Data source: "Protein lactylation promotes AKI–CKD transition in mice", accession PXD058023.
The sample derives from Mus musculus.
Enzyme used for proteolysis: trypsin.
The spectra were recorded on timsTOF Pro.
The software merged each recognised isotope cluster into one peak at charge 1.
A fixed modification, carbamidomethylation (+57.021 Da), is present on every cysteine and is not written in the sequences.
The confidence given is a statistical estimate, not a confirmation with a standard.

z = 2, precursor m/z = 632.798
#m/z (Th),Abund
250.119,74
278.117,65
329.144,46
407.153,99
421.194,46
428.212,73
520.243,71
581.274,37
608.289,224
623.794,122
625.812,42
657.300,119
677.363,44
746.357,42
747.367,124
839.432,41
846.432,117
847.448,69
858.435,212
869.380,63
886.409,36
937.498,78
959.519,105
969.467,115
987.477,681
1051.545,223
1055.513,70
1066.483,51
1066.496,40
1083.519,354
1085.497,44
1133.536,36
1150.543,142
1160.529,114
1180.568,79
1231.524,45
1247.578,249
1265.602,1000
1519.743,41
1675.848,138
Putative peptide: NYELHPDK[hydroxyisobutyryl]Y
Reliability: 0.90
Elemental formula: C58H81N13O19; Intensity explained: 47%; Bond coverage: 7 of 8; Observed mass: 1263.581 Da
Peak identities:
  987.477 y7
  1083.519 b8
  608.289 y4
  858.435 y6
  1150.543 y8
  623.794 prec-18^2
  657.300 b5
  969.467 y7-18
  407.153 b3
  250.119 a2
  520.243 b4
  1055.513 a8
  278.117 b2
  869.380 b7
  1066.483 b8-17
  1133.536 y8-17